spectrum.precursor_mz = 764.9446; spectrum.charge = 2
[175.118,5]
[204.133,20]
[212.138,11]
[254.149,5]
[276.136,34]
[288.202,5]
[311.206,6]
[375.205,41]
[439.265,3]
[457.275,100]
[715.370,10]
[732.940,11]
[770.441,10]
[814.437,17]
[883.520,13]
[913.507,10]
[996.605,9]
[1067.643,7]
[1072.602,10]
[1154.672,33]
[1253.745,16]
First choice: M[+15.9949]KVSALLEALPGVGK (99%)
Chemical formula: C68H121N17O20S; Monoisotopic mass: 1527.8695 Da; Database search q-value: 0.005; Measured neutral mass: 1527.875 Da; Order taken from the database: M1-K2, E8-L10, P11-V13, G14-K15
Fragment assignments:
[175.118,5] (?)
[204.133,20] (y2)
[212.138,11] (b2-64)
[254.149,5] (int. PGV)
[276.136,34] (b2)
[288.202,5] (?)
[311.206,6] (b3-64)
[375.205,41] (b3)
[439.265,3] (?)
[457.275,100] (y5)
[715.370,10] (?)
[732.940,11] (p-64(2+))
[770.441,10] (y8)
[814.437,17] (?)
[883.520,13] (y9)
[913.507,10] (?)
[996.605,9] (y10)
[1067.643,7] (y11)
[1072.602,10] (b10)
[1154.672,33] (y12)
[1253.745,16] (y13)

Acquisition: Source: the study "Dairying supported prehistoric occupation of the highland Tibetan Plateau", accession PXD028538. Experimental condition: extract: SP3 protein extraction, tryptic peptides. The peptides come from proteins digested with trypsin. Spectra from Q Exactive.